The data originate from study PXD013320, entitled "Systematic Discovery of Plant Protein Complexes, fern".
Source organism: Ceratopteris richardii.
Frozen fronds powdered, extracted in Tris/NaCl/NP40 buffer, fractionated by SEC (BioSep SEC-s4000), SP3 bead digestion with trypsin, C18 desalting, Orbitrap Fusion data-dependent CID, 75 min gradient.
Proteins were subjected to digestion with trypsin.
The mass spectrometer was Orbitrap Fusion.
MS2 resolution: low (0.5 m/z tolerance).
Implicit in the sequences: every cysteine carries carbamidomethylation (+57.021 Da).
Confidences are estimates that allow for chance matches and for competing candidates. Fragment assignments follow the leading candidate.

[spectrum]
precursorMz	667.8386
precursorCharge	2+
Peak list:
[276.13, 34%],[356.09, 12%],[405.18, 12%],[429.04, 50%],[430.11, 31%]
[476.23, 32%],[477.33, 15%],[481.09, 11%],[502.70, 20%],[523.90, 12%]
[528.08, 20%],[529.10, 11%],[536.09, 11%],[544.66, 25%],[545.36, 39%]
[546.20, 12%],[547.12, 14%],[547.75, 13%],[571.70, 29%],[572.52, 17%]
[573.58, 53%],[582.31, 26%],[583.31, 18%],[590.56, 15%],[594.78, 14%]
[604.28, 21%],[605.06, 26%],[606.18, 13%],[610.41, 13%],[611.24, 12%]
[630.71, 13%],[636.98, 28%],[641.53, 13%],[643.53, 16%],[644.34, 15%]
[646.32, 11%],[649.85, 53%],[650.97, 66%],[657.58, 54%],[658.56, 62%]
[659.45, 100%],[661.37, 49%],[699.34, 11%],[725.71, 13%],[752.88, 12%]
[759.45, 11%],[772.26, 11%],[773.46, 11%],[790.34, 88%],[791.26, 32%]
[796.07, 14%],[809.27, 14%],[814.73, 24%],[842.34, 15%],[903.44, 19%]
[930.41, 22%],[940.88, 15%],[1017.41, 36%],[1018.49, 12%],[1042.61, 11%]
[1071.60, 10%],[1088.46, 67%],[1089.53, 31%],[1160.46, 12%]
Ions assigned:
m/z 276.13: y2
m/z 405.18: y3
m/z 476.23: y4
m/z 547.12: y5
m/z 661.37: y6
m/z 790.34: y7
m/z 903.44: y8
m/z 1017.41: y9
m/z 1088.46: y10
m/z 545.36: b5
m/z 930.41: b9
m/z 1160.46: b11
m/z 842.34: b8-NH3
m/z 646.32: a6
m/z 658.56: precursor-H2O++
m/z 546.20: b5 M+1
m/z 791.26: y7 M+1
m/z 1018.49: y9 M+1
m/z 1089.53: y10 M+1
ID: FVANLENAAETR - 99%
Calculated monoisotopic mass: 1333.6626 Da; Cleavages seen: 10 of 11; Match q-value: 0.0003; Protein: diaminopimelate epimerase (KP509_25G062900, A0A8T2RSZ8); Organism: Ceratopteris richardii; Observed mass: 1333.663 Da